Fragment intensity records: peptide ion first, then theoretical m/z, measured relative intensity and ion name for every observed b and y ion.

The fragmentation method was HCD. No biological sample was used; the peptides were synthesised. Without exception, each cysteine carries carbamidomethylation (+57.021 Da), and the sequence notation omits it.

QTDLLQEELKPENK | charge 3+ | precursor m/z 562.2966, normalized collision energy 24
147.113 5.1 = y1
230.114 6.0 = b2
244.129 1.2 = y4²⁺
261.156 9.6 = y2
308.177 1.4 = y5²⁺
345.140 1.3 = b3
364.719 3.3 = y6²⁺
429.240 2.9 = y7²⁺
458.225 1.2 = b4
487.251 13.8 = y4
493.761 15.6 = y8²⁺
557.791 71.8 = y9²⁺
571.309 1.2 = b5
614.333 100.0 = y10²⁺
615.346 15.3 = y5
670.875 16.5 = y11²⁺
699.367 0.5 = b6
712.867 0.7 = b12²⁺
728.388 36.2 = y12²⁺
769.888 2.7 = b13²⁺
778.912 11.8 = y13²⁺
828.410 0.5 = b7
857.473 1.8 = y7
957.452 0.4 = b8
986.515 4.0 = y8
1070.536 0.6 = b9
1114.574 0.8 = y9

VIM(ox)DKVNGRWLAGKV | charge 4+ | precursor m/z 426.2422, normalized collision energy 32
118.086 88.5 = y1
213.160 29.6 = b2
246.181 28.1 = y2
303.203 23.0 = y3
360.195 10.6 = b3
374.240 26.8 = y4
409.916 17.4 = y11³⁺
443.576 12.6 = b11³⁺
443.767 14.0 = y8²⁺
448.258 26.2 = y12³⁺
497.270 100.0 = y13³⁺
500.788 54.3 = y9²⁺
534.964 81.9 = y14³⁺
550.322 67.1 = y10²⁺
614.370 43.6 = y11²⁺
671.883 47.9 = y12²⁺
745.401 26.2 = y13²⁺
1000.569 33.8 = y9

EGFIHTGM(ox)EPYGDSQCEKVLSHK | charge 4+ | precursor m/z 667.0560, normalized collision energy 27
147.113 5.0 = y1
187.071 4.1 = b2
371.204 3.3 = y3
445.197 3.0 = b8²⁺
549.931 89.4 = y14³⁺
608.311 10.6 = y10²⁺
665.825 9.6 = y11²⁺
685.330 9.8 = b6
694.335 84.2 = y12²⁺
775.867 47.8 = y13²⁺
824.393 100.0 = y14²⁺
827.051 8.5 = y21³⁺
888.915 6.8 = y15²⁺
889.387 7.4 = b8
1018.430 10.4 = b9

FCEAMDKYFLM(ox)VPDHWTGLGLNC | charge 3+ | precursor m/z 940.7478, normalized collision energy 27
179.048 86.2 = y1
293.091 100.0 = y2
308.106 21.1 = b2
406.175 7.4 = y3
437.149 7.5 = b3
463.197 16.8 = y4
508.186 13.5 = b4
633.302 5.7 = y6
653.286 4.7 = b10²⁺
734.350 5.2 = y7
754.253 6.2 = b6
1045.412 7.4 = b8
1094.470 16.4 = b17²⁺
1122.981 15.2 = b18²⁺
1179.523 33.4 = b19²⁺
1208.034 53.6 = b20²⁺
1264.576 46.2 = b21²⁺
1269.568 13.1 = y11
1321.597 25.5 = b22²⁺

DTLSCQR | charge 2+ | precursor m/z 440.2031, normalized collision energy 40
175.119 45.7 = y1
217.082 18.0 = b2
303.178 15.4 = y2
463.208 15.0 = y3
550.240 100.0 = y4
663.324 44.9 = y5

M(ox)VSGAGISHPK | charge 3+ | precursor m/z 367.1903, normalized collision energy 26
147.113 4.0 = y1
191.116 1.9 = y3²⁺
234.632 10.9 = y4²⁺
244.166 73.5 = y2
247.111 11.0 = b2
291.174 6.2 = y5²⁺
319.685 12.5 = y6²⁺
334.143 3.5 = b3
355.203 9.5 = y7²⁺
381.224 9.2 = y3
383.714 6.9 = y8²⁺
391.165 5.5 = b4
427.230 14.2 = y9²⁺
428.703 0.3 = b9²⁺
462.202 4.0 = b5
468.257 100.0 = y4
476.764 1.2 = y10²⁺
519.223 11.4 = b6
581.341 11.1 = y5
632.307 0.3 = b7
638.362 31.1 = y6
709.399 6.2 = y7
719.339 0.9 = b8
766.421 5.6 = y8
853.453 2.3 = y9